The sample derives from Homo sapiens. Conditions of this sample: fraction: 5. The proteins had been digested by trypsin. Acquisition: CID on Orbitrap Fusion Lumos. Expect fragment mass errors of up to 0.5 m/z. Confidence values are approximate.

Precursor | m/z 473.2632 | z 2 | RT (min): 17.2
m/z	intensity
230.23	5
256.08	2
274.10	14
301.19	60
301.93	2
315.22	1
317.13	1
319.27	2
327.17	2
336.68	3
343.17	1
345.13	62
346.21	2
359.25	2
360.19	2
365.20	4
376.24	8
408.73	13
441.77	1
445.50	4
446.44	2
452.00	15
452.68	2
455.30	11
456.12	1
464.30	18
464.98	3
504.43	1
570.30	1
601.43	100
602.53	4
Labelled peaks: 376.24 (y_1), 601.43 (y_3), 336.68 (y_4²⁺), 365.20 (y_5²⁺), 408.73 (y_6²⁺), 274.10 (b_3), 345.13 (b_4), 256.08 (b_3-H2O), 464.30 (prec-H2O²⁺), 602.53 (y_3 M+1)
Candidate: [+42.0106]-SSGAPQK[+229.1629]
Match probability: 99%
Mods: acetylation on the N-terminus and a TMT 6/10/11-plex tag on K7
Chemical formula: C37[13C]4H69N10[15N]O14
Calculated monoisotopic mass: 944.5130 Da
Precursor mass error: -1.2 ppm
Intensity explained: 65%
Backbone bonds with an ion: 5 of 6
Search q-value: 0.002
Measured neutral mass: 944.512 Da
Order taken from the database: P5-Q6